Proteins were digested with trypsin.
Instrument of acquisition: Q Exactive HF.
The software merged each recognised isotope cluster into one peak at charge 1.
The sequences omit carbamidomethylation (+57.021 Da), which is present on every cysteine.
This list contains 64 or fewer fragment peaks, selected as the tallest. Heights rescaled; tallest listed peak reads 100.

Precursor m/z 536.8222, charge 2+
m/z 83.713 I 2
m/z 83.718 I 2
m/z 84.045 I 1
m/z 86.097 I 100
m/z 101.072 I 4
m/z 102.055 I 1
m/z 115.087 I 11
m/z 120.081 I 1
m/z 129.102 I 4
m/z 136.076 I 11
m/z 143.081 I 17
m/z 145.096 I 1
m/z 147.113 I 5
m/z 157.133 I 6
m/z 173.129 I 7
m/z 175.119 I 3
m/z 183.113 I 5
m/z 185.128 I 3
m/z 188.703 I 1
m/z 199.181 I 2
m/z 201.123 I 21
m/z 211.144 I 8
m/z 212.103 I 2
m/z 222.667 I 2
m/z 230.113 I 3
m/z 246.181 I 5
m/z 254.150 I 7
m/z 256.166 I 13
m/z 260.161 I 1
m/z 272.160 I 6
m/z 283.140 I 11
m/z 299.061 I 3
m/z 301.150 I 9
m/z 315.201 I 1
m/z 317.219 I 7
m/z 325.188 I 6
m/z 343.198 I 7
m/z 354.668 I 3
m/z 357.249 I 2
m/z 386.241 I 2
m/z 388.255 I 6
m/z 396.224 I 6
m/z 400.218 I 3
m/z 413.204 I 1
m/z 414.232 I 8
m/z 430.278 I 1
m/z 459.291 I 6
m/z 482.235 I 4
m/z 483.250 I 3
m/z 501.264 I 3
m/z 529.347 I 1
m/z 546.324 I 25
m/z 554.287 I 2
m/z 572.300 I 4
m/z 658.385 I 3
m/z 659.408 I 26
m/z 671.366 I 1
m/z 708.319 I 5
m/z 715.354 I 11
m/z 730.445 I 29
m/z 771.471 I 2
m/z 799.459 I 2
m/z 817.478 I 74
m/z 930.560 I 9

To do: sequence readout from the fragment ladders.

Since the precursor at m/z 536.8222 has charge 2+, its neutral mass is 1071.630 Da.

With water plus a proton (19.018) as the starting point, the y ladder from the C-terminus reads:
y1 147.113: +128.095 = K
y2 246.181: +99.068 = V
y3 317.219: +71.038 = A
y4 388.255: +71.036 = A
y5 459.291: +71.036 = A
y6 546.324: +87.033 = S
y7 659.408: +113.084 = L/I
y8 730.445: +71.037 = A
y9 817.478: +87.033 = S
y10 930.560: +113.082 = L/I
Whole peptide (MH+) minus the last y ion: 142.08 = tentatively A + A

Here is the b series, read from the N-terminus and starting from a proton (1.007):
b2 143.081: +142.074 = tentatively A + A
b3 256.166: +113.085 = L/I
b4 343.198: +87.032 = S
b5 414.232: +71.034 = A

Result: {142.074}LSALSAAAVK, incomplete where a mass is shown. Any L could be I.

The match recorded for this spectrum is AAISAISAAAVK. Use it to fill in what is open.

AA weighs 142.074, for the gap of 142.074.
Whole peptide: calculated 1071.629 Da, measured 1071.630.

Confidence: confident
Explained peaks: 86.10 Imm-L/I; 817.48 y9; 730.45 y8; 659.41 y7; 546.32 y6; 201.12 internal-IS; 143.08 b2; 256.17 b3; 115.09 a2; 301.15 internal-SAAA; 930.56 y10; 414.23 b5; 254.15 internal-AIS-H2O; 317.22 y3; 173.13 internal-IS-CO; 343.20 b4; 325.19 b4-H2O; 396.22 b5-H2O; 388.26 y4; 272.16 internal-AIS; 157.13 internal-AI-CO; 459.29 y5; 246.18 y2; 183.11 internal-IS-H2O; 147.11 y1; 129.10 y1-H2O; 230.11 internal-SAA; 185.13 internal-AI; 212.10 internal-SAA-H2O; 386.24 a5; 315.20 a4